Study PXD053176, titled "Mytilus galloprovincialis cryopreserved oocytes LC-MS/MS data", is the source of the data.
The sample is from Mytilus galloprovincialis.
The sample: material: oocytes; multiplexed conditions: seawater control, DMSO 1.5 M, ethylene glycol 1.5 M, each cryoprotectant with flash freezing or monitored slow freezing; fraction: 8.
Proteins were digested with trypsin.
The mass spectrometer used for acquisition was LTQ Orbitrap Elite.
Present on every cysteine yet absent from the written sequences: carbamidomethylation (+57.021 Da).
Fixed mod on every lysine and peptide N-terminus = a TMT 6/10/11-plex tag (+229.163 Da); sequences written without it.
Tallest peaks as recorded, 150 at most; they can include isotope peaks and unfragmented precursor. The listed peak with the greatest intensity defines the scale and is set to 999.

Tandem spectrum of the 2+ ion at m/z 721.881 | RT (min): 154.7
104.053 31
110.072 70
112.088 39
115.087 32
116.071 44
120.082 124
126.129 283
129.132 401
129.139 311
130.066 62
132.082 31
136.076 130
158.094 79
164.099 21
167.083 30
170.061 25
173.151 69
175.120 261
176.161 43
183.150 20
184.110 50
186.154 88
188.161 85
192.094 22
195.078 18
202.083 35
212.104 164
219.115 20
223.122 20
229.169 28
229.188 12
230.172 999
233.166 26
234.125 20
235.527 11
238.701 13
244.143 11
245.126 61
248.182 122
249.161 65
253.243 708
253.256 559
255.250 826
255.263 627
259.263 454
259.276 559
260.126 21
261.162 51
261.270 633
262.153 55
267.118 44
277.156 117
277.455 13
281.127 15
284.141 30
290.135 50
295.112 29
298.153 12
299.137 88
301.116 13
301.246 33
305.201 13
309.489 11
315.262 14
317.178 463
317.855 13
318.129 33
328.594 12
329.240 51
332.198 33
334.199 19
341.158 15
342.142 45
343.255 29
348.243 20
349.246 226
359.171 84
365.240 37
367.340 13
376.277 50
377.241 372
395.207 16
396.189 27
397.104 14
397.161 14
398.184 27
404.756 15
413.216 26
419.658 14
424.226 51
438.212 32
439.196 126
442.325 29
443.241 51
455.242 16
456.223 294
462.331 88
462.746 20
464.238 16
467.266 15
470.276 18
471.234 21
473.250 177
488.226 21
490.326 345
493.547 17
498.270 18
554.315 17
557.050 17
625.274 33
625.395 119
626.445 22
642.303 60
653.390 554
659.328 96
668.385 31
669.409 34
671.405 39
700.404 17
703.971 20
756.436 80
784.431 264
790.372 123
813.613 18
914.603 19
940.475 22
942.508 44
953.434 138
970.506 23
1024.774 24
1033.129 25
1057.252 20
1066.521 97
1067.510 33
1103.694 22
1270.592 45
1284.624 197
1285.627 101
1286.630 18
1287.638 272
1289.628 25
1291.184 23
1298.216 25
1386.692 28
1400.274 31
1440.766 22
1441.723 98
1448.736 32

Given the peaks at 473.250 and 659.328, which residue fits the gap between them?
Taking the difference yields 186.078, in agreement with tryptophan (W), residue mass 186.079.

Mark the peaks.
175.120 [y1]; 262.153 [y2]; 473.250 [y4]; 659.328 [y5]; 790.372 [y6]; 953.434 [y7]; 1066.521 [y8]; 377.241 [b1]; 490.326 [b2]; 653.390 [b3]; 784.431 [b4]; 970.506 [b5]; 158.094 [y1-NH3]; 244.143 [y2-H2O]; 245.126 [y2-NH3]; 359.171 [y3-NH3]; 455.242 [y4-H2O]; 456.223 [y4-NH3]; 642.303 [y5-NH3]; 349.246 [a1]; 462.331 [a2]; 625.395 [a3]; 756.436 [a4]; 281.127 [int(PNS-H2O)]; 299.137 [int(PNS)]; 398.184 [int(WPN)]; 104.053 [immonium M]; 112.088 [immonium R-NH3]; 120.082 [immonium F]; 136.076 [immonium Y]; 230.172 [intact tag]; 126.129 [reporter ion]; 129.132 [reporter ion]; 129.139 [reporter ion]

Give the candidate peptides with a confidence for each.
FLYMWPNSR 99%

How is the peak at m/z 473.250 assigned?
The ion y4 gives the peak at m/z 473.250; it corresponds to the last 4 residues (PNSR), charge 1+.

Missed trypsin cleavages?
None.

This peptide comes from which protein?
3-methylcrotonyl-CoA carboxylase beta subunit (MGAL_10B072787, A0A8B6H8P4), residues 174 to 182.